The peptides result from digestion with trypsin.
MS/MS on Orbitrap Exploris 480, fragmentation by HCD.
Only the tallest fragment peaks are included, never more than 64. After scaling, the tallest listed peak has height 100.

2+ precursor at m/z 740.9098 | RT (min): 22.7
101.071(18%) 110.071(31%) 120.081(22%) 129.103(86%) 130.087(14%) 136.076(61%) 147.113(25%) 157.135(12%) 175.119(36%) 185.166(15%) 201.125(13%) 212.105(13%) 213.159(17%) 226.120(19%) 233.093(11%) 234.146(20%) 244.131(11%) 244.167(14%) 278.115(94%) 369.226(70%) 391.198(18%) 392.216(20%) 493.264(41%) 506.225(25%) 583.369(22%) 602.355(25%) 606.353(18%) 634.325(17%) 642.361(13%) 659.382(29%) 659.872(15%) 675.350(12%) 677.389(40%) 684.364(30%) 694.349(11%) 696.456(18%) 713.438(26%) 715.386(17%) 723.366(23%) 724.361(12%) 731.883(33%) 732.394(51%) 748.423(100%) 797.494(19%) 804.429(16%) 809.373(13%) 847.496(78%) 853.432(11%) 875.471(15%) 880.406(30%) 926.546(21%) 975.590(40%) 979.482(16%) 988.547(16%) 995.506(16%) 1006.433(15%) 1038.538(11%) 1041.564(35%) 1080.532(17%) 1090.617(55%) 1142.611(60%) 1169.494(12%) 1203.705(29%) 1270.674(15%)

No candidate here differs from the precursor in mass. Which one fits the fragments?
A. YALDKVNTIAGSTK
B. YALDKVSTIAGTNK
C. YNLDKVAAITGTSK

The peptide is YNLDKVAAITGTSK (C). Totals of matched b and y ions: 5 for A, 2 for B and 20 for C.

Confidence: almost certain
Ion assignments: 147.113 y1 +K | 234.146 y2 +S | 392.216 y4 +GT | 493.264 y5 +T | 606.353 y6 +I | 677.389 y7 +A | 748.423 y8 +A | 847.496 y9 +V | 975.590 y10 +K | 1090.617 y11 +D | 1203.705 y12 +L | 602.355 y12++ | 659.382 y13++ +N | 278.115 b2 +YN | 391.198 b3 +L | 506.225 b4 +D | 634.325 b5 +K | 804.429 b7 +VA | 875.471 b8 +A | 988.547 b9 +I | 129.103 y1-H2O | 130.087 y1-NH3 | 715.386 b6-H2O | 732.394 p-NH3++ | 244.131 int(DK) | 136.076 immonium Y